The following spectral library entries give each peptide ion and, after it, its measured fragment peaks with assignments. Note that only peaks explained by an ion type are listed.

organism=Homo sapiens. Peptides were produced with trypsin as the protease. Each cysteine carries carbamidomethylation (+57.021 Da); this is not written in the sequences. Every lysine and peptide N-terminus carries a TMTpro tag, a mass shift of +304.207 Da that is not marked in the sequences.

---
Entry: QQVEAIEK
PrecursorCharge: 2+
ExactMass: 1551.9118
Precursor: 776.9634
peaks:
  433.273: 100  # b1
  561.331: 85  # b2
  451.320: 82  # y1
  860.480: 80  # b5
  789.442: 79  # b4
  580.363: 51  # y2
  660.400: 50  # b3
  305.214: 48  # whole tag
  973.564: 38  # b6
  764.484: 36  # y4
  693.446: 35  # y3
  893.526: 30  # y5
  405.278: 25  # a1
  1102.607: 23  # b7
  632.406: 23  # a3
  533.338: 17  # a2
  992.594: 16  # y6
  761.447: 11  # a4
  1120.653: 11  # y7
  832.486: 8  # a5
  945.569: 7  # a6
  843.454: 6  # b5-17
Posterior probability: 99%

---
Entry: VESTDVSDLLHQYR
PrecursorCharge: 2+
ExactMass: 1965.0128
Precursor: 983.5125
peaks:
  829.468: 100  # y6
  404.283: 53  # b1
  1130.595: 48  # y9
  376.288: 42  # a1
  110.072: 40  # H immonium
  305.214: 39  # whole tag
  836.432: 30  # b5
  175.119: 30  # y1
  533.326: 24  # b2
  266.125: 22  # internal HQ
  1137.559: 21  # b8
  603.300: 18  # y4
  1433.702: 14  # y12
  466.243: 14  # y3
  1562.746: 13  # y13
  586.273: 11  # y4-17
  338.182: 11  # y2
  716.384: 10  # y5
  1031.527: 10  # y8
Posterior probability: 99%

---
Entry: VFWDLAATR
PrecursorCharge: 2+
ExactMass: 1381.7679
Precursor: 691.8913
peaks:
  531.325: 100  # y5
  175.119: 53  # y1
  852.459: 38  # b4
  404.283: 31  # b1
  449.182: 23  # internal FWD
  551.351: 18  # b2
  979.501: 16  # y8
  376.288: 15  # a1
  259.140: 15  # y2-17
  305.215: 12  # whole tag
  418.241: 11  # y4
  158.092: 10  # y1-17
  120.081: 10  # F immonium
  330.177: 8  # y3-17
  646.354: 6  # y6
  112.087: 6  # R-17 immonium
  302.113: 6  # internal WD
  965.542: 5  # b5
  1036.576: 5  # b6
  347.203: 5  # y3
  185.128: 5  # internal LA
  334.155: 4  # internal FW
  629.325: 4  # y6-17
  306.160: 4  # internal FW-28
  276.163: 4  # y2
  832.432: 4  # y7
  300.155: 4  # internal DLA
Posterior probability: 99%

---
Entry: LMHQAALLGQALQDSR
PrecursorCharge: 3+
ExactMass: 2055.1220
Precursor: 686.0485
peaks:
  814.456: 100  # b4
  885.493: 83  # b5
  262.151: 80  # y2
  110.072: 74  # H immonium
  549.339: 65  # b2
  956.530: 52  # b6
  418.298: 37  # b1
  874.437: 36  # y8
  101.071: 30  # Q immonium
  987.522: 20  # y9
  175.119: 20  # y1
  786.462: 16  # a4
  658.403: 11  # a3
  200.103: 9  # internal QA
  257.124: 9  # internal GQA
  1100.605: 9  # y10
  868.467: 9  # b5-17
  1171.642: 9  # y11
  689.358: 8  # y6
  939.505: 7  # b6-17
  1242.680: 7  # y12
  390.304: 7  # a1
  271.140: 7  # internal QAA
  618.321: 7  # y5
  158.092: 6  # y1-17
  186.087: 6  # internal GQ
Posterior probability: 99%

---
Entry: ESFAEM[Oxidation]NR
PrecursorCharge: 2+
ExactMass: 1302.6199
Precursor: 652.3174
peaks:
  175.119: 100  # y1
  372.199: 92  # y3-64
  806.379: 86  # y7-64
  739.395: 78  # b4
  868.437: 71  # b5
  668.357: 63  # b3
  434.257: 51  # b1
  289.162: 50  # y2
  272.135: 42  # y2-17
  640.363: 37  # a3
  521.289: 37  # b2
  112.087: 30  # R-17 immonium
  840.441: 30  # a5
  158.092: 30  # y1-17
  572.279: 17  # y5-64
  406.262: 16  # a1
  102.055: 16  # E immonium
  436.197: 16  # y3
  120.081: 16  # F immonium
  305.215: 15  # whole tag
  951.473: 14  # b6-64
  719.348: 14  # y6-64
Posterior probability: 99%